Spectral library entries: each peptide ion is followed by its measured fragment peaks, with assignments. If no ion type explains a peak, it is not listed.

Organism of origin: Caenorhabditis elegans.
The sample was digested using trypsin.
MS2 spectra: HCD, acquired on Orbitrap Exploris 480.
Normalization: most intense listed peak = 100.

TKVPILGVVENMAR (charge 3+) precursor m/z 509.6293
175.118	32	y1
230.149	17	b2
329.217	19	b3
491.238	46	y4
539.349	20	b5
620.276	100	y5
709.458	33	b7
719.340	62	y6
808.523	20	b8
875.433	34	y8
Certainty: confident, 99%